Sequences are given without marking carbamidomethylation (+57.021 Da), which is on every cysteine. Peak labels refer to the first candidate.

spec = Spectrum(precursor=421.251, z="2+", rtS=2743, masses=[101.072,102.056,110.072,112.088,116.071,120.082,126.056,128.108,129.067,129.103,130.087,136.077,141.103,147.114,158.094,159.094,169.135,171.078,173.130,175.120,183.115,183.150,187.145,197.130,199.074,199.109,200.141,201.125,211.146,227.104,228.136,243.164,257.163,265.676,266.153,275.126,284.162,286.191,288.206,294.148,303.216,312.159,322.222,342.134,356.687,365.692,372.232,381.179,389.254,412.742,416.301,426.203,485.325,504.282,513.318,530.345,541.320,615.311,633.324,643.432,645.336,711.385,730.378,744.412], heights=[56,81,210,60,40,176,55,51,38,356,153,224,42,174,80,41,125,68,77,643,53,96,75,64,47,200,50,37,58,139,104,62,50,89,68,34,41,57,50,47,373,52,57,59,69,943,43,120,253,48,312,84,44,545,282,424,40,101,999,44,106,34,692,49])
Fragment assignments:
ion	m/z
y(1) +R	175.12
y(2) +K	303.22
y(3) +I	416.30
y(4) +N	530.35
y(4)^2+	265.68
y(5) +L	643.43
y(5)^2+	322.22
b(2) +[-17.0265]-QS	199.07
b(3) +L	312.16
b(4) +N	426.20
y(1)-NH3	158.09
y(2)-NH3	286.19
y(4)-NH3	513.32
y(4)-NH3^2+	257.16
b(3)-H2O	294.15
a(2)	171.08
a(3)	284.16
prec-NH3^2+	412.74
imm Q	101.07
imm R-NH3	112.09
Potential peptides:
- [-17.0265]-QSLNIKR - 99%
Mods: cyclisation to pyroglutamate on the N-terminus
Chemical formula: C36H64N12O11
Backbone bonds with an ion: 5 of 6
Observed mass: 840.487 Da
Order not shown by the fragments: Q1-S2
Looks chimeric with: LPEDTLR (2+, m/z 422.23): b(2) 211.15, y(2) 288.21, y(3) 389.25, y(4) 504.28, y(5) 633.32, y(6) 730.38

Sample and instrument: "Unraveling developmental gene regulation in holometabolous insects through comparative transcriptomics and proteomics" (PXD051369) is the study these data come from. In terms of species, the sample is from Bombyx mori. Experimental condition: material: whole animal; time: egg, freshly laid (white); stage: egg. Proteolysis: trypsin. Measured on Orbitrap Exploris 480 (HCD).